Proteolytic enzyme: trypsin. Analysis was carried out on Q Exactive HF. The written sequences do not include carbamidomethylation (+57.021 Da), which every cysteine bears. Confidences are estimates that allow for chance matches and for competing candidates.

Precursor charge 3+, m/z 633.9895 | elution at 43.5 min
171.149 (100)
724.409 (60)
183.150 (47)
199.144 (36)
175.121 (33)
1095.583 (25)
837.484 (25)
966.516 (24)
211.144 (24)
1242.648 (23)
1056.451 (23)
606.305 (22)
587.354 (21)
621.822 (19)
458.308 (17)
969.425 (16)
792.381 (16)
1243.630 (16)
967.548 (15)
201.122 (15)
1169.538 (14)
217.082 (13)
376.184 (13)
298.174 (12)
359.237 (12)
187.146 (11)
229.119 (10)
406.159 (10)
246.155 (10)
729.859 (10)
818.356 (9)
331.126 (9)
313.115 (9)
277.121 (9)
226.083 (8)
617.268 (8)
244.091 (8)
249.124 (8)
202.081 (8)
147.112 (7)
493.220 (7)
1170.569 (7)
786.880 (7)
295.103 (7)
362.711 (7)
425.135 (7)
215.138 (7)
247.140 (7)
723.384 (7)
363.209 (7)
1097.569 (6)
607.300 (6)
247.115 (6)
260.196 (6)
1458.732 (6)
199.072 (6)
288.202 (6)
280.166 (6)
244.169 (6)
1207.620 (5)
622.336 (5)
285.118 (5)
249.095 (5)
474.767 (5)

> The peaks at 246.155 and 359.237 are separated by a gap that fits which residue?
The separation is 113.082, consistent with leucine or isoleucine (L/I) at residue mass 113.084.

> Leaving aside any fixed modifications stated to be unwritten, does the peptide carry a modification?
None.

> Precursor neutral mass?
The value is 1898.947 Da, the product of (m/z − 1.00728) and 3.

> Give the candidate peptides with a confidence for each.
VVENSEFEEIHEVIAR
Match confidence: very high

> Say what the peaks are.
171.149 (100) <a2>
724.409 (60) <y6>
183.150 (47) <unknown>
199.144 (36) <b2>
175.121 (33) <y1>
1095.583 (25) <y9>
837.484 (25) <y7>
966.516 (24) <unknown>
211.144 (24) <unknown>
1242.648 (23) <y10>
1056.451 (23) <unknown>
606.305 (22) <unknown>
587.354 (21) <y5>
621.822 (19) <y10²⁺>
458.308 (17) <y4>
969.425 (16) <unknown>
792.381 (16) <unknown>
1243.630 (16) <unknown>
967.548 (15) <unknown>
201.122 (15) <int VE-CO>
1169.538 (14) <unknown>
217.082 (13) <int SE>
376.184 (13) <unknown>
298.174 (12) <unknown>
359.237 (12) <y3>
187.146 (11) <unknown>
229.119 (10) <int VE>
406.159 (10) <int EFE>
246.155 (10) <y2>
729.859 (10) <y12²⁺>
818.356 (9) <unknown>
331.126 (9) <int ENS>
313.115 (9) <int ENS-H2O>
277.121 (9) <int EF>
226.083 (8) <int EN-H2O>
617.268 (8) <unknown>
244.091 (8) <int EN>
249.124 (8) <int EF-CO>
202.081 (8) <int NS>
147.112 (7) <unknown>
493.220 (7) <unknown>
1170.569 (7) <unknown>
786.880 (7) <y13²⁺>
295.103 (7) <unknown>
362.711 (7) <y6²⁺>
425.135 (7) <unknown>
215.138 (7) <unknown>
247.140 (7) <unknown>
723.384 (7) <unknown>
363.209 (7) <unknown>
1097.569 (6) <unknown>
607.300 (6) <unknown>
247.115 (6) <unknown>
260.196 (6) <unknown>
1458.732 (6) <y12>
199.072 (6) <int SE-H2O>
288.202 (6) <unknown>
280.166 (6) <unknown>
244.169 (6) <unknown>
1207.620 (5) <unknown>
622.336 (5) <unknown>
285.118 (5) <unknown>
249.095 (5) <unknown>
474.767 (5) <y8-H2O²⁺>

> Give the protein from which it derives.
Coiled-coil domain-containing protein 42 (CCDC42, Q96M95), residues 159 to 174.